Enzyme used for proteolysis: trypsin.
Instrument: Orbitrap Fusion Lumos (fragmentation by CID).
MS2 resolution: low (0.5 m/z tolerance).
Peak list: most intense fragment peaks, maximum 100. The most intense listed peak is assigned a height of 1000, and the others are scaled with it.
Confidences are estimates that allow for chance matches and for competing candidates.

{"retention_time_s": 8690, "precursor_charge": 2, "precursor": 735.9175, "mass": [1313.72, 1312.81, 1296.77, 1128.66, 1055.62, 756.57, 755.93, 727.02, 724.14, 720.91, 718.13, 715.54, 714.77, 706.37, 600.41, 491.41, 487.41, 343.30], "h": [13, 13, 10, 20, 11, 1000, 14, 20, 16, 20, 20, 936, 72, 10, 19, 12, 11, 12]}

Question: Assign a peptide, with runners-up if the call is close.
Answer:
- [TMT6plex]-LGSLDPGWLQR	0.99

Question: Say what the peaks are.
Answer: 343.30 is b1, 600.41 is b4, 715.54 is b5, 727.02 is precursor-H2O^2, 756.57 is y6, 1055.62 is b8, 1296.77 is b10

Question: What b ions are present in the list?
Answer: b1, b4, b5, b8 and b10.